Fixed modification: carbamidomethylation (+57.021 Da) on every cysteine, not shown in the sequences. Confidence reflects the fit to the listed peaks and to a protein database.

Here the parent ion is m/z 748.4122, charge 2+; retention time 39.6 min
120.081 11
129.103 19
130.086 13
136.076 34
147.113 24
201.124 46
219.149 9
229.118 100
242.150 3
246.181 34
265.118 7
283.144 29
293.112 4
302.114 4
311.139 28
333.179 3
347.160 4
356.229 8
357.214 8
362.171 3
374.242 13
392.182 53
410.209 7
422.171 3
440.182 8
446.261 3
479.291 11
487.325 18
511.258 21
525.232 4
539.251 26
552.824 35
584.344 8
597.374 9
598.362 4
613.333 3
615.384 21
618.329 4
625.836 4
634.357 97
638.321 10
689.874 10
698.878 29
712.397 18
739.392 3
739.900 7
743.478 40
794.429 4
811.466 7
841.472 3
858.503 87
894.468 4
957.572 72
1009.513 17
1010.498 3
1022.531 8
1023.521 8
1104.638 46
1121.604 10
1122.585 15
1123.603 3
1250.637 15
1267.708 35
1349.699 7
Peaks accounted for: 147.113 (y1) | 246.181 (y2) | 374.242 (y3) | 487.325 (y4) | 615.384 (y5) | 743.478 (y6) | 858.503 (y7) | 957.572 (y8) | 479.291 (y8^2) | 1104.638 (y9) | 552.824 (y9^2) | 1267.708 (y10) | 634.357 (y10^2) | 698.878 (y11^2) | 229.118 (b2) | 392.182 (b3) | 539.251 (b4) | 638.321 (b5) | 1122.585 (b9) | 1250.637 (b10) | 1349.699 (b11) | 129.103 (y1-18) | 130.086 (y1-17) | 356.229 (y3-18) | 357.214 (y3-17) | 598.362 (y5-17) | 841.472 (y7-17) | 689.874 (y11-18^2) | 201.124 (a2) | 511.258 (a4) | 739.900 (precursor-17^2) | 242.150 (int(QL)) | 265.118 (int(EY-28)) | 283.144 (int(YF-28)) | 293.112 (int(EY)) | 311.139 (int(YF)) | 362.171 (int(FVD)) | 410.209 (int(YFV)) | 422.171 (int(EYF-18)) | 440.182 (int(EYF)) | 525.232 (int(YFVD)) | 120.081 (immonium F) | 136.076 (immonium Y)
Possible sequences: {"VEYFVDKQLQVK": "near certain"}
Molecular formula: C70H110N16O20 | Error: +1.1 ppm | Bonds covered: 11 of 11 | Protein's organism: Homo sapiens | Observed mass: 1494.810 Da | Stretches of unproven order: none

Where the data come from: The sample is from Homo sapiens. The digesting enzyme was trypsin. Fragment ions were generated by HCD.